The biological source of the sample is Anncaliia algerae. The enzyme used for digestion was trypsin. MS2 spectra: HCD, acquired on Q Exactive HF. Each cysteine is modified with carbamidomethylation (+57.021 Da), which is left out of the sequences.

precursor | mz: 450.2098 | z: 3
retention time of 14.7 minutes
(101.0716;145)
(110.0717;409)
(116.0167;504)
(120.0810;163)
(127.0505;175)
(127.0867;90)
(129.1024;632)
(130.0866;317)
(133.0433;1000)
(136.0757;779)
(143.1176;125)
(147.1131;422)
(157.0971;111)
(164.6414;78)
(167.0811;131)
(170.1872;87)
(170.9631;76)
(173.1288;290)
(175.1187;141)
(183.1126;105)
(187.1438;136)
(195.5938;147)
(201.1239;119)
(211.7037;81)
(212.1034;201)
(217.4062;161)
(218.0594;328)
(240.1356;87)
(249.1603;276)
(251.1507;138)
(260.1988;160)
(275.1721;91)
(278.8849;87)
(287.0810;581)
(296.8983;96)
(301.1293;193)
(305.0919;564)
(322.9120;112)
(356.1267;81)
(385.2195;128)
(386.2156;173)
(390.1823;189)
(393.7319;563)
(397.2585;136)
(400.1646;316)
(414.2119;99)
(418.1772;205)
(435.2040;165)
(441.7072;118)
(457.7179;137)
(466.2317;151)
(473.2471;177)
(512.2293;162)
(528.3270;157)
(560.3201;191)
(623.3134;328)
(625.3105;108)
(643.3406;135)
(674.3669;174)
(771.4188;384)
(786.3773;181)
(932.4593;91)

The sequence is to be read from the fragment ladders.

In neutral form, the 3+ precursor at m/z 450.2098 has a mass of 1347.608 Da.

y ions in order from the C-terminus, measured from water plus a proton (19.018):
y1 147.1131: +128.0953 = K
y2 260.1988: +113.0857 = L/I
y3 397.2585: +137.0597 = H
y4 560.3201: +163.0616 = Y
y5 674.3669: +114.0468 = N
y6 771.4188: +97.0519 = P
From the last y ion up to MH+: 577.20 = a gap, left open

b fragments, read from the N-terminus, starting with one proton (1.007):
b2 218.0594: +217.0521 = possibly C(+57.02) + G (order not shown)
b3 305.0919: +87.0325 = S
b4 418.1772: +113.0853 = L/I

The complement of y 771.4188 lies 160.03 from b 418.1772: C(+57.02)

Reading, N- to C-terminus: (217.0521 Da)SLCPNYHLK (unresolved stretches are given as masses). L = Leu or Ile.

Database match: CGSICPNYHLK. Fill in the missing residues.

C(+57.02)G weighs 217.052, for the gap of 217.0521.
Whole peptide: calculated 1347.606 Da, measured 1347.608.

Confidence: 99%
Identified fragments: y1 at 147.11, y2 at 260.20, y3 at 397.26, y4 at 560.32, y5 at 674.37, y6 at 771.42, y6++ at 386.22, y7++ at 466.23, b2 at 218.06, b3 at 305.09, b4 at 418.18, y1-H2O at 129.10, y1-NH3 at 130.09, y7-NH3++ at 457.72, b3-H2O at 287.08, b4-H2O at 400.16, a1 at 133.04, a4 at 390.18, internal SI-CO at 173.13, internal SI-H2O at 183.11, internal SI at 201.12, internal PN at 212.10, internal HL at 251.15, internal YH at 301.13, internal PNYH at 512.23, internal PNYHL at 625.31, H immonium at 110.07, Y immonium at 136.08